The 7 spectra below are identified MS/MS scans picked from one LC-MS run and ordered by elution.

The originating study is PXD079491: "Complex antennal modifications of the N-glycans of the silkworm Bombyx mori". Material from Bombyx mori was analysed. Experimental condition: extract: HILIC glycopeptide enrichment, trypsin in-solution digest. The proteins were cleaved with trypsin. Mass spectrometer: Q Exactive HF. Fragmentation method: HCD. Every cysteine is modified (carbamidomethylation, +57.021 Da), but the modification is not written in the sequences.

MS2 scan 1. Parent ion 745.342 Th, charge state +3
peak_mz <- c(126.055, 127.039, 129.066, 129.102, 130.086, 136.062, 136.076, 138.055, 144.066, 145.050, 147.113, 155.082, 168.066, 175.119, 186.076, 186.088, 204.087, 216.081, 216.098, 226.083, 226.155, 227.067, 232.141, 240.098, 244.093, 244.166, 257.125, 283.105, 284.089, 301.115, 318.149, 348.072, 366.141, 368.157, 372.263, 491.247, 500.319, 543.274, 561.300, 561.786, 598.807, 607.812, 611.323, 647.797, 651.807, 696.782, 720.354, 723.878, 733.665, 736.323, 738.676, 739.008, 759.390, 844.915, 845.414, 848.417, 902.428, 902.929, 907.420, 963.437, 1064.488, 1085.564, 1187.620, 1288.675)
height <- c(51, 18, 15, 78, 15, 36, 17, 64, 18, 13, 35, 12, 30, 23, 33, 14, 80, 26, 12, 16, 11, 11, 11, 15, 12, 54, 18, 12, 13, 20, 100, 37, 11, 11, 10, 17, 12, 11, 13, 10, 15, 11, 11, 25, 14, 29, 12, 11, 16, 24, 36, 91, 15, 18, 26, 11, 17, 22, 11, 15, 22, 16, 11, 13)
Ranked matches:
* EGSQQQQQQQTDQTQSQEK	probable
Molecular formula: C86H140N30O40; Share of listed intensity explained: 14%; Bond coverage: 6 of 18; Source protein: Heat shock protein 70-5 (101742213, I6XKQ0)
Fragment annotation: [(129.102, "y1-18"), (130.086, "y1-17"), (147.113, "y1"), (491.247, "y4"), (651.807, "y11-18^2"), (720.354, "y6"), (848.417, "y7"), (963.437, "y8"), (1064.488, "y9")]

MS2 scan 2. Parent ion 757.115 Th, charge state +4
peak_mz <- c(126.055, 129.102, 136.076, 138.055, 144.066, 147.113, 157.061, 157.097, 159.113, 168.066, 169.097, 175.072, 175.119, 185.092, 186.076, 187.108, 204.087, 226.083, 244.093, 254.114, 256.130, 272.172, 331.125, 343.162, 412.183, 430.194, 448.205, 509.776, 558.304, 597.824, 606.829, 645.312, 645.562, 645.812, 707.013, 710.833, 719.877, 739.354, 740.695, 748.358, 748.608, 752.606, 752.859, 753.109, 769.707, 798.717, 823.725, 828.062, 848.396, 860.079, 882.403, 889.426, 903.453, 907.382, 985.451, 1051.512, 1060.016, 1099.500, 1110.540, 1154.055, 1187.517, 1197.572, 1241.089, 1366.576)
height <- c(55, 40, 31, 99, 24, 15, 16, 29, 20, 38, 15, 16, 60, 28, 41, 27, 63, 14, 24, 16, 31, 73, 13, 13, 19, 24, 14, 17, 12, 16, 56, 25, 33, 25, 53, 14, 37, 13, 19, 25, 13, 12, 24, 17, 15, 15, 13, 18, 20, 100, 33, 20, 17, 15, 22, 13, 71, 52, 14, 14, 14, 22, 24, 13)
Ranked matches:
* VSSSSPSSSTPTDTEHPEPPPPPPSRPDR	probable
Molecular formula: C127H197N37O49; Share of listed intensity explained: 48%; Bond coverage: 13 of 28
Fragment annotation: [(157.061, "int(SS-18)"), (157.097, "int(SP-28)"), (159.113, "a2"), (169.097, "b2-18"), (175.072, "int(SS)"), (175.119, "y1"), (185.092, "int(SP)"), (187.108, "b2"), (256.130, "b3-18"), (343.162, "b4-18"), (430.194, "b5-18"), (448.205, "b5"), (509.776, "y9^2"), (558.304, "y10^2"), (597.824, "y11-18^2"), (606.829, "y11^2"), (707.013, "y19^3"), (719.877, "y13^2"), (740.695, "y20^3"), (752.606, "precursor-18^4"), (752.859, "precursor-17^4"), (753.109, "precursor-17^4 M+1"), (769.707, "y21^3"), (798.717, "y22^3"), (860.079, "y24^3"), (903.453, "y16^2"), (1051.512, "y19-17^2"), (1060.016, "y19^2"), (1110.540, "y20^2"), (1154.055, "y21^2"), (1197.572, "y22^2"), (1241.089, "y23^2")]

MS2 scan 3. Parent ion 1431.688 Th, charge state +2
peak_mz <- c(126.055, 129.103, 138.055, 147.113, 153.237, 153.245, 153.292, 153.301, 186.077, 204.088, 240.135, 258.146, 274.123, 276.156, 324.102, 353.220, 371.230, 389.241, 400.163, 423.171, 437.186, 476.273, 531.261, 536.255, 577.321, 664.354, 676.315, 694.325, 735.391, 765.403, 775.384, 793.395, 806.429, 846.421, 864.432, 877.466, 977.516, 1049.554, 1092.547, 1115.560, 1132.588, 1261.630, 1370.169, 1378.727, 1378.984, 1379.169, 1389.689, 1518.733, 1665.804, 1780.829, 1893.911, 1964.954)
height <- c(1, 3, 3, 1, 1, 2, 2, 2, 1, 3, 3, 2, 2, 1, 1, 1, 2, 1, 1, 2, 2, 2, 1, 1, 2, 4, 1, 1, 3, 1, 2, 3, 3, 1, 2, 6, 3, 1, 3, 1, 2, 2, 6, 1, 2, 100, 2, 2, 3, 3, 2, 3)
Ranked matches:
* EKLCYVALDFEQEMQTAAASTSLEK	secure
Molecular formula: C123H196N30O44S2; Share of listed intensity explained: 28%; Bond coverage: 17 of 24; Source protein: Actin, muscle-type A2 (P07837)
Fragment annotation: [(129.103, "y1-18"), (147.113, "y1"), (240.135, "b2-18"), (258.146, "b2"), (276.156, "y2"), (353.220, "b3-18"), (371.230, "b3"), (389.241, "y3"), (423.171, "int(CYV)"), (437.186, "int(LCY)"), (476.273, "y4"), (531.261, "b4"), (536.255, "int(LCYV)"), (577.321, "y5"), (664.354, "y6"), (676.315, "b5-18"), (694.325, "b5"), (735.391, "y7"), (765.403, "a6"), (775.384, "b6-18"), (793.395, "b6"), (806.429, "y8"), (846.421, "b7-18"), (864.432, "b7"), (877.466, "y9"), (977.516, "b8"), (1092.547, "b9")]

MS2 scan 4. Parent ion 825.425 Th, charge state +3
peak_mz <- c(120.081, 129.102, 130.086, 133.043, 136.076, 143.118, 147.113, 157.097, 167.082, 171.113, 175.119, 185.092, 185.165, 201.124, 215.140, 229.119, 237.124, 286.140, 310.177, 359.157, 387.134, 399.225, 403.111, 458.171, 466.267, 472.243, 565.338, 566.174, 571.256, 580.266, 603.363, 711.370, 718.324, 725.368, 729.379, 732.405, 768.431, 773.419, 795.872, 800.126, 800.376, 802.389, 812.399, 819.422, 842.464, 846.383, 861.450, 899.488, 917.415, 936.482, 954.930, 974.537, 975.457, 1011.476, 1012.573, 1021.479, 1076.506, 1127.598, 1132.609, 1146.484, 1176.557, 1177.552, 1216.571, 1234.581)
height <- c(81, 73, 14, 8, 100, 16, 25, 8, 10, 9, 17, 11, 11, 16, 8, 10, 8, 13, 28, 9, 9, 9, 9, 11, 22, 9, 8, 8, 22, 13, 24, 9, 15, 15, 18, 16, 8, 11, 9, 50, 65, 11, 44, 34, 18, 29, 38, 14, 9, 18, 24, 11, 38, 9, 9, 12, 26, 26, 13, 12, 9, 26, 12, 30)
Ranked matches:
* DKDIGTVIGIDLGTTYSCVGVYK	secure
Molecular formula: C109H176N26O37S; Share of listed intensity explained: 53%; Bond coverage: 17 of 22
Fragment annotation: [(129.102, "y1-18"), (130.086, "y1-17"), (133.043, "C(cam) immonium"), (136.076, "Y immonium"), (143.118, "int(IG-28)"), (147.113, "y1"), (157.097, "int(VG)"), (171.113, "int(IG)"), (201.124, "int(TV)"), (229.119, "int(DI)"), (286.140, "int(DIG)"), (310.177, "y2"), (359.157, "b3"), (399.225, "int(IGID)"), (466.267, "y4"), (472.243, "b4"), (565.338, "y5"), (711.370, "b7-18"), (725.368, "y6"), (729.379, "b7"), (812.399, "y7"), (819.422, "precursor-18^3"), (842.464, "b8"), (899.488, "b9"), (975.457, "y8"), (1012.573, "b10"), (1076.506, "y9"), (1127.598, "b11"), (1177.552, "y10"), (1216.571, "y11-18"), (1234.581, "y11")]
Probable co-eluting peptide: DDGDYICTATSAAGTIEEPFAIR [z=3] - y1 175.119, b4 403.111, b5 566.174, y5 603.363, y6 732.405, y7 861.450, y8 974.537, y10 1132.609

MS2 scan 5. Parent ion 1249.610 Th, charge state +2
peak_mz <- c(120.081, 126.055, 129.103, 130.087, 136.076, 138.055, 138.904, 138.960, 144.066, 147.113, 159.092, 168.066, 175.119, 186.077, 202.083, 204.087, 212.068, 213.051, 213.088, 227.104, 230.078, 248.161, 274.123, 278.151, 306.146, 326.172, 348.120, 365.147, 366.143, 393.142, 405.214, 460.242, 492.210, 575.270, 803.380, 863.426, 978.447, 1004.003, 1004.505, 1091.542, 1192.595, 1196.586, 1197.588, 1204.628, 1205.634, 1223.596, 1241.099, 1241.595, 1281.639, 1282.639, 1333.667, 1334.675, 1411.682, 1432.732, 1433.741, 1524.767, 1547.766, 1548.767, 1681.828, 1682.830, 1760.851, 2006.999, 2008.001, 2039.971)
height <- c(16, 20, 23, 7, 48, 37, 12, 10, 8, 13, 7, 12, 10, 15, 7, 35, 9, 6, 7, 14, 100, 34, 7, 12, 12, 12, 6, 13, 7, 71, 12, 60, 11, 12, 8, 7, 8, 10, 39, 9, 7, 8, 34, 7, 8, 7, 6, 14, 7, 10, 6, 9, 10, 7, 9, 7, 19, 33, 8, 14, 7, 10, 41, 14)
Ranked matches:
* DNYVPEVSALEHDIIEVDPDTK	probable
Molecular formula: C109H168N26O41; Share of listed intensity explained: 50%; Bond coverage: 10 of 21; Source protein: Small ribosomal subunit protein eS17 (RpS17, Q5UAM5)
Fragment annotation: [(129.103, "y1-18"), (130.087, "y1-17"), (136.076, "Y immonium"), (147.113, "y1"), (202.083, "a2"), (212.068, "b2-18"), (213.051, "b2-17"), (213.088, "int(DP)"), (227.104, "int(PE)"), (230.078, "b2"), (248.161, "y2"), (326.172, "int(VPE)"), (365.147, "a3"), (393.142, "b3"), (460.242, "y4"), (492.210, "b4"), (575.270, "y5"), (803.380, "y7"), (1004.003, "y18^2"), (1241.099, "precursor-17^2"), (1241.595, "precursor-17^2 M+1"), (1281.639, "y11"), (1282.639, "y11 M+1"), (1681.828, "y15"), (1682.830, "y15 M+1"), (2006.999, "y18")]

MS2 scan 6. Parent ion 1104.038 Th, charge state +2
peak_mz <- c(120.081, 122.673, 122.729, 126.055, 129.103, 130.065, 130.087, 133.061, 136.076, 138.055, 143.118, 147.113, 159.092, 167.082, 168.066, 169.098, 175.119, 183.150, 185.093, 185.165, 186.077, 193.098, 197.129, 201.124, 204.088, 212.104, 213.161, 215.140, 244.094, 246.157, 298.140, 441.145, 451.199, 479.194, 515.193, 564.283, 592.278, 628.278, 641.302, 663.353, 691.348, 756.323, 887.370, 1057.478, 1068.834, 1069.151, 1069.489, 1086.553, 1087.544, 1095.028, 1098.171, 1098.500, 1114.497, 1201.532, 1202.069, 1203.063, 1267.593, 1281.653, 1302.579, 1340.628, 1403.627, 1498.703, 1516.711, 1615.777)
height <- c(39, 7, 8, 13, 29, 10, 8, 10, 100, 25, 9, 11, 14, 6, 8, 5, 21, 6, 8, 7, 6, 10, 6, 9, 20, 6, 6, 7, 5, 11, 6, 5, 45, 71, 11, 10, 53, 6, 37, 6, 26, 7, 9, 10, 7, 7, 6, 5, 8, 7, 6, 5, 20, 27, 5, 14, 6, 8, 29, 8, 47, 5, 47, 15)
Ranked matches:
* (pyro)-QFGYLVLTTSGGIMDHEEAR	secure
Molecular formula: C97H147N25O32S; Share of listed intensity explained: 66%; Bond coverage: 13 of 19; Source protein: Ribosomal protein S15A (RpS15A, Q5UAM7)
Fragment annotation: [(120.081, "F immonium"), (136.076, "Y immonium"), (175.119, "y1"), (185.165, "int(LV-28)"), (197.129, "int(LT-18)"), (213.161, "int(LV)"), (215.140, "int(LT)"), (246.157, "y2"), (451.199, "a4"), (479.194, "b4"), (564.283, "a5"), (592.278, "b5"), (641.302, "y5"), (663.353, "a6"), (691.348, "b6"), (756.323, "y6"), (887.370, "y7"), (1057.478, "y9"), (1095.028, "precursor-18^2"), (1114.497, "y10"), (1201.532, "y11"), (1302.579, "y12"), (1403.627, "y13"), (1498.703, "y14-18"), (1516.711, "y14"), (1615.777, "y15")]

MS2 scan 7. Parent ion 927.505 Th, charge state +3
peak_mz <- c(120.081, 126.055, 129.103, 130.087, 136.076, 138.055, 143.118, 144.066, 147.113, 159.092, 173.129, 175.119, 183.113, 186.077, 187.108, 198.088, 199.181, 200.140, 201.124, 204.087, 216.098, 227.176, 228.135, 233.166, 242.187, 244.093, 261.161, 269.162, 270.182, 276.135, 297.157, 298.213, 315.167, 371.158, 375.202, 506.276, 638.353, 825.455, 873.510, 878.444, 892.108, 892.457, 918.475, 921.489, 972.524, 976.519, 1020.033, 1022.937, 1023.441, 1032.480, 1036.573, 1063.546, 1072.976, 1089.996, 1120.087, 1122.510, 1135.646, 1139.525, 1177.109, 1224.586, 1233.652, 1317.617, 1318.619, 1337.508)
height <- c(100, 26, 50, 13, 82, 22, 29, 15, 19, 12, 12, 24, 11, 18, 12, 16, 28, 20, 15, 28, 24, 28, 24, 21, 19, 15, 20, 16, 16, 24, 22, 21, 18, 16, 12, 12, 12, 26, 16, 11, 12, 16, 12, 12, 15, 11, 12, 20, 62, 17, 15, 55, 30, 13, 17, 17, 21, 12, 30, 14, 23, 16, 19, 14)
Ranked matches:
* GGTVLNISSVAALCQSHLFPIYFGTK	probable
Molecular formula: C127H198N32O36S; Share of listed intensity explained: 40%; Bond coverage: 10 of 25
Fragment annotation: [(120.081, "F immonium"), (129.103, "y1-18"), (130.087, "y1-17"), (136.076, "Y immonium"), (147.113, "y1"), (198.088, "b3-18"), (216.098, "b3"), (297.157, "b4-18"), (315.167, "b4"), (638.353, "b7-17"), (825.455, "y7"), (921.489, "precursor-18^3"), (972.524, "y8"), (976.519, "y17^2"), (1020.033, "y18^2"), (1063.546, "y19^2"), (1120.087, "y20^2"), (1177.109, "y21^2"), (1233.652, "y22^2")]